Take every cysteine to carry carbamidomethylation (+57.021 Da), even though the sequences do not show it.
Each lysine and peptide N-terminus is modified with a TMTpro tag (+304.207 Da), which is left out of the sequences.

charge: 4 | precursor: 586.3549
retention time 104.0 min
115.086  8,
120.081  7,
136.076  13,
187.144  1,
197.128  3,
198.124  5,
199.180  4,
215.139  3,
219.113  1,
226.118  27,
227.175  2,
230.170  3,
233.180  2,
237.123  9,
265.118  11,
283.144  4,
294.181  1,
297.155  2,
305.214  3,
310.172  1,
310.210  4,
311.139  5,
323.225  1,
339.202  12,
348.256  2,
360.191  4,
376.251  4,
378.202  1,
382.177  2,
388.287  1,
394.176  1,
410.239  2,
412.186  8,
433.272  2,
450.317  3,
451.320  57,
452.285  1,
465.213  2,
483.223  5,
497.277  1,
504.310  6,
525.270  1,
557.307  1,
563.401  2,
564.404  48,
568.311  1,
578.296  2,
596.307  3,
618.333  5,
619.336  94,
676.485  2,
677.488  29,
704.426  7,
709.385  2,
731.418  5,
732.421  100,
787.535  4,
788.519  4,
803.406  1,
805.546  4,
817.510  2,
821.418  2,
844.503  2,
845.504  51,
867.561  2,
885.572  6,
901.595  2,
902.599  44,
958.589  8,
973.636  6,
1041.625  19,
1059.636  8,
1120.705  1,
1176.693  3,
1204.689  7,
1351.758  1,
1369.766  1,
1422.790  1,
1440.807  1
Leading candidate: AGADIIITYFAPQLLK, 0.99
Mods: only the fixed ones
Formula: C99[13C]14H182N20[15N]4O28
Explained intensity: 91%
Cleavages seen: 15 of 15
Protein match: Delta-aminolevulinic acid dehydratase (Alad, P06214)
Species: Rattus norvegicus
Observed mass: 2341.390 Da
Matched peaks:
  451.32 y1
  564.40 y2
  677.49 y3
  805.55 y4
  902.60 y5
  973.64 y6
  1120.71 y7
  376.25 b1
  433.27 b2
  504.31 b3
  619.34 b4
  732.42 b5
  845.50 b6
  958.59 b7
  1059.64 b8
  1369.77 b10
  1440.81 b11
  787.54 y4-H2O
  788.52 y4-NH3
  885.57 y5-NH3
  1041.63 b8-H2O
  1204.69 b9-H2O
  1351.76 b10-H2O
  1422.79 b11-H2O
  348.26 a1
  704.43 a5
  817.51 a6
  187.14 int. IT-CO
  197.13 int. IT-H2O
  198.12 int. PQ-CO
  199.18 int. II-CO
  215.14 int. IT
  219.11 int. FA
  226.12 int. PQ
  227.18 int. II
  237.12 int. TY-CO
  265.12 int. TY
  283.14 int. YF-CO
  297.16 int. APQ
  311.14 int. YF
  339.20 int. PQL
  360.19 int. ITY-H2O
  378.20 int. ITY
  382.18 int. YFA
  394.18 int. TYF-H2O
  410.24 int. APQL
  412.19 int. TYF
  452.29 int. PQLL
  483.22 int. TYFA
  525.27 int. ITYF
  120.08 imm(F)
  136.08 imm(Y)
  305.21 tag ion

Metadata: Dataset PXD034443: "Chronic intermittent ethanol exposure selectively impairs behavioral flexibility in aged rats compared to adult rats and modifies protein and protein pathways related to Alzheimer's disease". Sample organism: Rattus norvegicus. Sample conditions: material: hippocampus; time: aged (70 weeks old at start); tmt mix: ethanol gavage and water gavage rats; fraction: 23. Cleaved with trypsin. For these measurements the instrument was Q Exactive HF.